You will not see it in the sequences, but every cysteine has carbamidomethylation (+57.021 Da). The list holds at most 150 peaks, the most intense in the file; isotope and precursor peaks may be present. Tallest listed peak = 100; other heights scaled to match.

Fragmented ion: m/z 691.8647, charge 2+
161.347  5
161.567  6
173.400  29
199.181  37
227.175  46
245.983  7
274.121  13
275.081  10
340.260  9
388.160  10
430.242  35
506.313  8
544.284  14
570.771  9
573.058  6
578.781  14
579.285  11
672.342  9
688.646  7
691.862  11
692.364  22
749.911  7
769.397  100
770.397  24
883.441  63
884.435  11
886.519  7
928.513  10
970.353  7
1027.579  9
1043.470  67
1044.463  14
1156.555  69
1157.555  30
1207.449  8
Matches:
* IILCNPQNPTGR: 99%
Modified residues: only the fixed ones
Chemical formula: C58H99N19O18S
Precursor error: +0.9 ppm
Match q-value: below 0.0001
Precursor neutral mass: 1381.715 Da
Specificity: one end was not made by the enzyme
Ions assigned: 199.181 a2, 227.175 b2, 274.121 internal LC, 275.081 internal CN, 340.260 b3, 430.242 y4, 544.284 y5, 578.781 y10(2+), 579.285 y10(2+) 13C, 672.342 y6, 691.862 precursor(2+), 769.397 y7, 770.397 y7 13C, 883.441 y8, 1043.470 y9, 1156.555 y10, 1157.555 y10 13C

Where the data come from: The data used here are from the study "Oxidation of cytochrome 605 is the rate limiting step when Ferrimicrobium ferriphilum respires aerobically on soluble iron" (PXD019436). The sample was prepared from Ferrimicrobium acidiphilum DSM 19497. Digestion was done with trypsin. Precursors were fragmented using HCD; instrument: Orbitrap Fusion.